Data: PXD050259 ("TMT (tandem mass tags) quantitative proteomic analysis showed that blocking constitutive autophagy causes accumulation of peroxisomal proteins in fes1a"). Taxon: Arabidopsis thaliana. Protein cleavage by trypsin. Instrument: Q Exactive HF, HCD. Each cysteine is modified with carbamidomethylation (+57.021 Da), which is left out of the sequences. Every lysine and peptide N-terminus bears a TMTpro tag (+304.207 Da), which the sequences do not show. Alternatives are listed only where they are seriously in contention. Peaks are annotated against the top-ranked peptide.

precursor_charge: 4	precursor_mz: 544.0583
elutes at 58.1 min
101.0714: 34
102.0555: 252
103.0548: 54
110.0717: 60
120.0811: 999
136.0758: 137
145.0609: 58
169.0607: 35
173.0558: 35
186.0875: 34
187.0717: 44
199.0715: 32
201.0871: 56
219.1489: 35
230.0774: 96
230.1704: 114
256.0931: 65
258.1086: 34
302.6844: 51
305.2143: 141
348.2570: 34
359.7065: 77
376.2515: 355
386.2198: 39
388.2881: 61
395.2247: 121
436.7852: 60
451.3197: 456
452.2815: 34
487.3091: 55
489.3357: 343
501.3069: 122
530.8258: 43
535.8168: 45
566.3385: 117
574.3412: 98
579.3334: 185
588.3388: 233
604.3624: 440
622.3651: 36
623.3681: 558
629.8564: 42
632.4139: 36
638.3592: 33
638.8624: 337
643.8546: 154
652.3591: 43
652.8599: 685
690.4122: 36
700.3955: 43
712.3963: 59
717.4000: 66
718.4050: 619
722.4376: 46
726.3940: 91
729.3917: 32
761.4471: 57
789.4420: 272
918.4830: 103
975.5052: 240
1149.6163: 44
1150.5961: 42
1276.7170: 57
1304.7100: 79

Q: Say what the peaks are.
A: 451.32 -> y1 +K; 623.37 -> y3 +GD; 722.44 -> y4 +V; 436.79 -> b5 2+; 501.31 -> b6 2+ +E; 588.34 -> b8 2+ +SS; 1304.71 -> b9 +E; 652.86 -> b9 2+; 726.39 -> b10 2+ +F; 535.82 -> b7-H2O 2+; 579.33 -> b8-H2O 2+; 643.85 -> b9-H2O 2+; 1276.72 -> a9; 145.06 -> int(GD-CO); 173.06 -> int(GD); 102.06 -> immonium E; 120.08 -> immonium F; 305.21 -> tag ion

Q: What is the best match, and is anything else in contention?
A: RAILNESSEFVGDK [firm, 99%]